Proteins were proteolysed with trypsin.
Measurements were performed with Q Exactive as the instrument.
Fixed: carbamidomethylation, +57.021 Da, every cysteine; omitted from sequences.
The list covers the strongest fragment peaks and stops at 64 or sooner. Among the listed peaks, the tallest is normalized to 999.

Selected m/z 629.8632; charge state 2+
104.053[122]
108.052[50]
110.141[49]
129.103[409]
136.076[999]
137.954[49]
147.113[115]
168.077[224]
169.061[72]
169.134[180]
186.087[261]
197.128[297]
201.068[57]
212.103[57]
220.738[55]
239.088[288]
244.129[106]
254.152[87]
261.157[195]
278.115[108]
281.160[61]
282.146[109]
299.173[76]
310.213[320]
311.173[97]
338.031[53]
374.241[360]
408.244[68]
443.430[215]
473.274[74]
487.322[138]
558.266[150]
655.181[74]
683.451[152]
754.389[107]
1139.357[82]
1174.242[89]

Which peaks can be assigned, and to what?
129.103,y1-H2O
136.076,imm Y
147.113,y1
168.077,b2-H2O
169.061,b2-NH3
169.134,internal PV-CO
186.087,b2
197.128,internal PV
212.103,internal NP
244.129,y2-NH3
261.157,y2
278.115,internal YN
281.160,b3-H2O
282.146,b3-NH3
299.173,b3
310.213,internal PVI
311.173,internal NPV
374.241,y3
487.322,y4
558.266,b5-H2O
683.451,y6
754.389,b7-H2O

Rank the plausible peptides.
QGIYNPVILNK (0.99)